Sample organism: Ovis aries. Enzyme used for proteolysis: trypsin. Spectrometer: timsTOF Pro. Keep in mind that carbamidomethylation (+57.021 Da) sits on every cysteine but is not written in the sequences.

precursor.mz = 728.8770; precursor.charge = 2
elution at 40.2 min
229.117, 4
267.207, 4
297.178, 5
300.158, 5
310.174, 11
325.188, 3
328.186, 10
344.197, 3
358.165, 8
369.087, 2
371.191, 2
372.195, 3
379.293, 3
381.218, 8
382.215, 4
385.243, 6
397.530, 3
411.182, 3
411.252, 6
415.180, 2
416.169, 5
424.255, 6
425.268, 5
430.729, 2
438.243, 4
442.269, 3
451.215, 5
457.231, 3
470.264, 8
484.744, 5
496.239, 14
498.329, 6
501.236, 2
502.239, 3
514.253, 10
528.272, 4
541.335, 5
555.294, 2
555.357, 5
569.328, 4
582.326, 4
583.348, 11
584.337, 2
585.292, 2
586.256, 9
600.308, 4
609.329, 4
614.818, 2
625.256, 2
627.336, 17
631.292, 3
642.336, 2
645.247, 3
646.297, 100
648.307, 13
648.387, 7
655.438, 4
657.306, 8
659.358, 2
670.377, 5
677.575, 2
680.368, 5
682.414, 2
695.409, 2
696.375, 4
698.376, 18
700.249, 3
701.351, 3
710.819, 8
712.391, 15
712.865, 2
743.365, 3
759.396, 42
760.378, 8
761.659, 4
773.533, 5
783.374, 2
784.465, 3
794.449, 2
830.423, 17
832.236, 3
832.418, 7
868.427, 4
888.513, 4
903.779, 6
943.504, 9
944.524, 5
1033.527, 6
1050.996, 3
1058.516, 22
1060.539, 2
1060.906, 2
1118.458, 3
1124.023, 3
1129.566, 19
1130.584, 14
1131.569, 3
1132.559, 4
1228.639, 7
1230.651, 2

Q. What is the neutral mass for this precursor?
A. Subtract 1.00728 from the m/z and multiply the result by 2: 1455.739 Da.

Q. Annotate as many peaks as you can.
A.
646.297	y(6)
759.396	y(7) +L
830.423	y(8) +A
943.504	y(9) +L
1058.516	y(10) +D
1129.566	y(11) +A
1228.639	y(12) +V
614.818	y(12)^2
229.117	b(2) +EV
328.186	b(3) +V
514.253	b(5) +AD
627.336	b(6) +L
698.376	b(7) +A
371.191	y(7)-H2O^2
310.174	b(3)-H2O
381.218	b(4)-H2O
496.239	b(5)-H2O
609.329	b(6)-H2O
680.368	b(7)-H2O
670.377	a(7)
300.158	internal-ADL

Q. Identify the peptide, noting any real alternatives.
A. EVVADLALPMADGR
Estimated confidence: firm, 99%

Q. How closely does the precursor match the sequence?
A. Expected m/z 728.8769; deviation +0.2 ppm.

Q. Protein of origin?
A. Prostaglandin I2 synthase (PTGIS, A0AC11CZU5), residues 412 to 425; the same sequence is also encoded elsewhere (other genes: 1).

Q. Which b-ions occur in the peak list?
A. b2, b3, b5, b6 and b7.